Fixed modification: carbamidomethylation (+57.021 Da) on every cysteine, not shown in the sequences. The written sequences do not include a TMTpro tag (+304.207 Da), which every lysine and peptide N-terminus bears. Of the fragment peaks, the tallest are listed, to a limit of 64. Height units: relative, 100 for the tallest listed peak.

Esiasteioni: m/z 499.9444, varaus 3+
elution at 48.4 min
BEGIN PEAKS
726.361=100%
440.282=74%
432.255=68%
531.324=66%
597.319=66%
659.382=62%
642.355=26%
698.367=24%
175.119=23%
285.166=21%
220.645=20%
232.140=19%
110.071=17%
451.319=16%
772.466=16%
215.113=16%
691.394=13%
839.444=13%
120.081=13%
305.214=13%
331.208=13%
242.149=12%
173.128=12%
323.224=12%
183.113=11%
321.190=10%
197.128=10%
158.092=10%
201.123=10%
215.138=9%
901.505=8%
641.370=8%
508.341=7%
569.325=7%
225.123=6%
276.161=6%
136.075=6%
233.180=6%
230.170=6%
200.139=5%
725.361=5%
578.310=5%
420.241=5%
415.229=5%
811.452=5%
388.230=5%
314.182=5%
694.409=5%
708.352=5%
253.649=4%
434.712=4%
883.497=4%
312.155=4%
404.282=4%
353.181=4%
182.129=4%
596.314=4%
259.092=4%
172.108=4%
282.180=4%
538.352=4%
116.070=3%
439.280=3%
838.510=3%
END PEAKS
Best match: YEELQVTVGR - very high
Chemical formula: C60[13C]7H109N15[15N]2O21; Calculated mass: 1496.8159 Da; Mass error: -3.1 ppm; Bond coverage: 8 of 9; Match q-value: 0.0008; Organism: Homo sapiens; Neutral mass: 1496.811 Da
Fragment matches: 726.361 b3; 440.282 a1; 432.255 y4; 531.324 y5; 597.319 b2; 659.382 y6; 642.355 y6-17; 698.367 a3; 175.119 y1; 232.140 y2; 772.466 y7; 215.113 y2-17; 839.444 b4; 305.214 whole tag; 331.208 y3; 242.149 int(LQ); 173.128 int(VT-28); 183.113 int(VT-18); 321.190 y6-18(2+); 158.092 y1-17; 201.123 int(VT); 901.505 y8; 641.370 y6-18; 569.325 a2; 136.075 imm. Y; 415.229 y4-17; 811.452 a4; 314.182 y3-17; 708.352 b3-18; 883.497 y8-18; 259.092 int(EE)

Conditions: The sample comes from Homo sapiens. Digestion was done with trypsin. The instrument was Orbitrap Exploris 480, and the fragmentation method was HCD.